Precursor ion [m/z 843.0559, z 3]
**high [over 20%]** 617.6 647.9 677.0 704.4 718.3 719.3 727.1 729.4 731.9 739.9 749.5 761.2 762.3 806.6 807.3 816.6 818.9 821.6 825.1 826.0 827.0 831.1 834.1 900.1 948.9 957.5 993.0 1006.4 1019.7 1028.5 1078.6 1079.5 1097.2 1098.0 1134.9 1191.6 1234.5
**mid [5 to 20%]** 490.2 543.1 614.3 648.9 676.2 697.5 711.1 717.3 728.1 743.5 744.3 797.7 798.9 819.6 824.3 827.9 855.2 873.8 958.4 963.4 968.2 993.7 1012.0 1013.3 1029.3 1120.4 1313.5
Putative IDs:
* SGLLTAADYNNLC[Carbamidomethyl]QC[Carbamidomethyl]ENLDDIK: 0.99
Formula: C104H167N29O40S2; Precursor mass error: +3.6 ppm; Bond coverage: 11 of 21
Annotated peaks: y10(2+) at 647.9, y14(2+) at 900.1, y15(2+) at 957.5, b20(2+) at 1134.9, y16(2+) at 993.0, b18(2+) at 1019.7, y13(2+) at 818.9, y12(2+) or b14(2+) at 761.2, b12(2+) at 617.6, y11(2+) at 704.4, y8 or b10 at 1006.4, y17(2+) at 1028.5, b8 at 729.4, y6 at 717.3, b7 at 614.3, y4 at 490.2, b11 at 1120.4, b13(2+) at 697.5

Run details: enzyme=trypsin. MS/MS fragmentation: CID. Fragment m/z values are accurate only to about 0.5.